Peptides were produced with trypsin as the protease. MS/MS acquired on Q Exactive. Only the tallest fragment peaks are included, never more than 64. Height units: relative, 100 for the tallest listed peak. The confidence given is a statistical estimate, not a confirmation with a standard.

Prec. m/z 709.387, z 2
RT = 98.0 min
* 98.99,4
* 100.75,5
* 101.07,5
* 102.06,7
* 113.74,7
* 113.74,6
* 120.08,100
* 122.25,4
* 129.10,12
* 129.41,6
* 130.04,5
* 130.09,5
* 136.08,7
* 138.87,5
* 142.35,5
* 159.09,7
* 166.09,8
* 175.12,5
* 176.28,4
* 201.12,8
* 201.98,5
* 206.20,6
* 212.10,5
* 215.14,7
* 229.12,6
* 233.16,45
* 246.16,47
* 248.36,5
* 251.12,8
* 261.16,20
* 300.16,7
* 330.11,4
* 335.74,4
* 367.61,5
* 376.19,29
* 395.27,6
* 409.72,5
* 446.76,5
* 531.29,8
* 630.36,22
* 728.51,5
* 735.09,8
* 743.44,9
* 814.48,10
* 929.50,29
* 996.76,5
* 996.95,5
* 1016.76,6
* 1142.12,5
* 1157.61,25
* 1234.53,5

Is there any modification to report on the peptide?
None to report.

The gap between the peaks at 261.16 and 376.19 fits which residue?
For a gap of 115.03, the match is aspartate (D), with residue mass 115.03.

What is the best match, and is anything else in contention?
#1 FLDIDAIVGLDAR (confidence 0.99)

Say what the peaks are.
175.12 y1, 246.16 y2, 531.29 y5, 630.36 y6, 743.44 y7, 814.48 y8, 929.50 y9, 1157.61 y11, 261.16 b2, 376.19 b3, 233.16 a2, 201.12 internal LD-28, 229.12 internal LD, 300.16 internal IDA, 120.08 immonium F

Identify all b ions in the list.
b2 and b3.

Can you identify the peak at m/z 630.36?
For m/z 630.36, the assignment is y6: the last 6 residues (VGLDAR), charge 1+.

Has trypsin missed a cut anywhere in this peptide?
None were missed.

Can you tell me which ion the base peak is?
The annotation at m/z 120.08 is immonium F, which stands for the immonium ion of phenylalanine.